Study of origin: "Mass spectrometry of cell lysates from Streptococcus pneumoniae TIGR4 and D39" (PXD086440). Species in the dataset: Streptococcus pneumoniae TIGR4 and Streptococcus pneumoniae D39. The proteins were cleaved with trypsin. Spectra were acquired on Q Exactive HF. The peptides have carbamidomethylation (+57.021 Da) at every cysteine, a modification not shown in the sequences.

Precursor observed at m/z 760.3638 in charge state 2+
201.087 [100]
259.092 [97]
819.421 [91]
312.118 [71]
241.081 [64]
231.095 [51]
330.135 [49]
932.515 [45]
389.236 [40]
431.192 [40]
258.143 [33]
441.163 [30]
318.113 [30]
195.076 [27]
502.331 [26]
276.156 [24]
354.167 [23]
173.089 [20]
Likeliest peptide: EEAEELGMELLEK (99%)
Modified residues: none; Precursor error: +0.5 ppm; Intensity explained: 87%; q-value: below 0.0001; Species: Streptococcus pneumoniae; Neutral mass: 1518.713 Da; Order not shown by the fragments: G7-E9, E12-K13
Annotation: {"EA internal": 201.087, "b(2)": 259.092, "y(7)": 819.421, "b(3)-H2O": 312.118, "b(2)-H2O": 241.081, "a(2)": 231.095, "b(3)": 330.135, "y(8)": 932.515, "y(3)": 389.236, "y(2)-H2O": 258.143, "b(4)-H2O": 441.163, "GME internal": 318.113, "y(4)": 502.331, "y(2)": 276.156}